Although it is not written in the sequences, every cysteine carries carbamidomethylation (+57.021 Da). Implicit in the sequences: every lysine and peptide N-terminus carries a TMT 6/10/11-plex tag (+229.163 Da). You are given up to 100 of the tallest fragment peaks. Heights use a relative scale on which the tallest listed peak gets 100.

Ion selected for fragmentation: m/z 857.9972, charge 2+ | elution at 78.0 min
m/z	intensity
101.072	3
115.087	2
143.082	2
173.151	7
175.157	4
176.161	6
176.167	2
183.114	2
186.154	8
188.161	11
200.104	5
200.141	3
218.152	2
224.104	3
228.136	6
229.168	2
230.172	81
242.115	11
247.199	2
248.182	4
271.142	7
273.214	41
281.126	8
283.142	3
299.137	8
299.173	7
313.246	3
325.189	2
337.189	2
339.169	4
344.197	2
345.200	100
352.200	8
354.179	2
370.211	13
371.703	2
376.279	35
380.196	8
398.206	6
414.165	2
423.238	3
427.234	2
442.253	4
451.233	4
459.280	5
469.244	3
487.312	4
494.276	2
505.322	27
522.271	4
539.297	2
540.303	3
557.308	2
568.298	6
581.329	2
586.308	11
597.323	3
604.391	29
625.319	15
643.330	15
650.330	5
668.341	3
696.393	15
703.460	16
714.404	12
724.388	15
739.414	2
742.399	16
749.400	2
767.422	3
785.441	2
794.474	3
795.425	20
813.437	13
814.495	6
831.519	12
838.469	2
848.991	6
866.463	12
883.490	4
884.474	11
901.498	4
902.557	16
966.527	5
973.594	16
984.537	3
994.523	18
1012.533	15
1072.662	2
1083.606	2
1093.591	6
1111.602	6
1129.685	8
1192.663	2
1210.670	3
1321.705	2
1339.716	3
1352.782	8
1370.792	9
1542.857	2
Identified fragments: 376.279 (y1 +K) | 505.322 (y2 +E) | 604.391 (y3 +V) | 703.460 (y4 +V) | 831.519 (y5 +Q) | 902.557 (y6 +A) | 973.594 (y7 +A) | 1072.662 (y8 +V) | 1129.685 (y9 +G) | 1370.792 (y11 +P[+15.9949]Q) | 345.200 (b1 +D) | 586.308 (b3 +P[+15.9949]Q) | 643.330 (b4 +G) | 742.399 (b5 +V) | 813.437 (b6 +A) | 884.474 (b7 +A) | 1012.533 (b8 +Q) | 1111.602 (b9 +V) | 1210.670 (b10 +V) | 1339.716 (b11 +E) | 487.312 (y2-H2O) | 814.495 (y5-NH3) | 1352.782 (y11-H2O) | 568.298 (b3-H2O) | 625.319 (b4-H2O) | 724.388 (b5-H2O) | 795.425 (b6-H2O) | 866.463 (b7-H2O) | 994.523 (b8-H2O) | 1093.591 (b9-H2O) | 1192.663 (b10-H2O) | 1321.705 (b11-H2O) | 714.404 (a5) | 785.441 (a6) | 984.537 (a8) | 1083.606 (a9) | 848.991 (prec-H2O(2+)) | 115.087 (int(AA-CO)) | 143.082 (int(AA)) | 200.104 (int(AQ)) | 200.141 (int(QV-CO)) | 228.136 (int(QV)) | 242.115 (int(P[+15.9949]Q)) | 271.142 (int(AAQ)) | 299.137 (int(P[+15.9949]QG)) | 299.173 (int(AQV)) | 370.211 (int(VAAQ)) | 398.206 (int(P[+15.9949]QGV)) | 469.244 (int(P[+15.9949]QGVA)) | 101.072 (imm(Q)) | 230.172 (intact tag)
Putative IDs:
* DP[+15.9949]QGVAAQVVEK (low, 50%)
* something else (low, 50%)
Observed mass: 1713.980 Da

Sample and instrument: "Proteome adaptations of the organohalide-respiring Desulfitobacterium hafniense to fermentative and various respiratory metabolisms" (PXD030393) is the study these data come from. This sample is of Desulfitobacterium hafniense DCB-2 origin. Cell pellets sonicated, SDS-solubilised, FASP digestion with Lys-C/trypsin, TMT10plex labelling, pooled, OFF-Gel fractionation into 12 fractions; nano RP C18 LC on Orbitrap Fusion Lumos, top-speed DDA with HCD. Sample details: strain: DCB-2; material: cells; extract: OFF-Gel peptide fraction; fraction: 01. Peptides were produced with trypsin as the protease. Setup: Orbitrap Fusion Lumos, HCD.